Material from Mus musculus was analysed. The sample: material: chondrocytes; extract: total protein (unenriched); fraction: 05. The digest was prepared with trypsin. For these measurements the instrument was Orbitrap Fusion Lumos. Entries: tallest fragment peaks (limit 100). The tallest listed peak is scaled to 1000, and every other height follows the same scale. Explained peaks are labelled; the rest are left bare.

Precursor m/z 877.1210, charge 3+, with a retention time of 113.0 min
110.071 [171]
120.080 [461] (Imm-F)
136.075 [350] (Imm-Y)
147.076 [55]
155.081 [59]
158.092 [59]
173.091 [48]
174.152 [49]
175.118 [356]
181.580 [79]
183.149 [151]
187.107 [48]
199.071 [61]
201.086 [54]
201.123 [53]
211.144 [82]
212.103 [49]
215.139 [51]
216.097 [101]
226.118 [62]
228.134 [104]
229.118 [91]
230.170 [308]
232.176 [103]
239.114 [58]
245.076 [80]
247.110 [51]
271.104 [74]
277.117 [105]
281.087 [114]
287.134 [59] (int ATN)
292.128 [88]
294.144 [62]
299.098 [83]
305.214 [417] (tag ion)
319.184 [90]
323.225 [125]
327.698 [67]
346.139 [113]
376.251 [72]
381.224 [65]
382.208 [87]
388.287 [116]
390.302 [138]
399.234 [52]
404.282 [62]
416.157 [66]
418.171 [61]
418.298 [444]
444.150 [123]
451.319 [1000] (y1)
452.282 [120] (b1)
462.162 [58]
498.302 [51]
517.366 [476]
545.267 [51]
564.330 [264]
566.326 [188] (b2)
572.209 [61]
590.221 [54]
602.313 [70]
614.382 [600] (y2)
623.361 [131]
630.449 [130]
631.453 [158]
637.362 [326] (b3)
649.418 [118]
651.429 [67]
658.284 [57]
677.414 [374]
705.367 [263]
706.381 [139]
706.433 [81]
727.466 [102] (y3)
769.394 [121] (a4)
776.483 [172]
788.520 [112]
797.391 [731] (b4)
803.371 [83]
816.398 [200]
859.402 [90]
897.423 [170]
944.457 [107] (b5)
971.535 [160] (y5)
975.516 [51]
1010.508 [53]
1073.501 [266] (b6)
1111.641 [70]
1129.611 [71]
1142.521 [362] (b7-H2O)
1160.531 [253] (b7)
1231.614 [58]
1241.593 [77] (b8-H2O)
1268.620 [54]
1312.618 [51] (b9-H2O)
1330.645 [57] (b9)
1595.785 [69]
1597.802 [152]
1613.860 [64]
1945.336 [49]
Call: [TMTpro]-FNAC[Carbamidomethyl]FESVATNIDEIYK[TMTpro], 0.99
Modifications: a TMTpro tag on the N-terminus, carbamidomethylation on C4 and a TMTpro tag on K17; Theoretical neutral mass: 2628.3391 Da; Error: +0.8 ppm; Matched intensity: 40%; Backbone bonds with an ion: 12 of 16; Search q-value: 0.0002